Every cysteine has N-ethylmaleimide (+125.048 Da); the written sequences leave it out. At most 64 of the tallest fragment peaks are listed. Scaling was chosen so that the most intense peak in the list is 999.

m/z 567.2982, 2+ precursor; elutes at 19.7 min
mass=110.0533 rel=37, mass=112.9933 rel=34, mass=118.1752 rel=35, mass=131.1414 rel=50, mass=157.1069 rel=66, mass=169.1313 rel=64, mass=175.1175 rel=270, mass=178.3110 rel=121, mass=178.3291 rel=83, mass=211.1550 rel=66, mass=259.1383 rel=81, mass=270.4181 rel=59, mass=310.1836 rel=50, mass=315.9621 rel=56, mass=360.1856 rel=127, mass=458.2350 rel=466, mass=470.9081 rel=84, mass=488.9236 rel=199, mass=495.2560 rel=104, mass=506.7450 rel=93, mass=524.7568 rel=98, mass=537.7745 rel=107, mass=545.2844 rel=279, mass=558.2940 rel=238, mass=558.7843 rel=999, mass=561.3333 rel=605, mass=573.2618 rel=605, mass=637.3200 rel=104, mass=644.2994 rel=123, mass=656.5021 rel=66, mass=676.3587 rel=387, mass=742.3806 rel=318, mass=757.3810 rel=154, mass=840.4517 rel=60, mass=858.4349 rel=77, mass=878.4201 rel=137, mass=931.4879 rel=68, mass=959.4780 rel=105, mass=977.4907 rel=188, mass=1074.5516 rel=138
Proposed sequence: RVSDDAITTR
Reliability: 99%
Alternatives: none
Formula: C45H80N16O18 | Monoisotopic mass: 1132.5836 Da | Matched intensity: 67% | Bond coverage: 8 of 9 | Measured neutral mass: 1132.582 Da | Order not fixed by the main ion series: S3-D4
Marked peaks:
m/z 157.1069: y1-H2O
m/z 175.1175: y1
m/z 259.1383: y2-NH3
m/z 360.1856: y3-NH3
m/z 458.2350: b4
m/z 558.2940: p-H2O++
m/z 558.7843: p-NH3++
m/z 561.3333: y5
m/z 573.2618: b5
m/z 644.2994: b6
m/z 676.3587: y6
m/z 757.3810: b7
m/z 858.4349: b8
m/z 878.4201: y8
m/z 931.4879: a9
m/z 959.4780: b9
m/z 977.4907: y9

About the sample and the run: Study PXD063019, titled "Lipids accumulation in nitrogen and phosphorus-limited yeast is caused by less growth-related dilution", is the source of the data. Species listed for the study: Yarrowia lipolytica and Rhodotorula toruloides. Sample conditions: strain: IFO0880; material: cells; method: label-free data-dependent acquisition, Orbitrap Fusion Lumos. Digestion protease: trypsin. MS/MS fragmentation: HCD.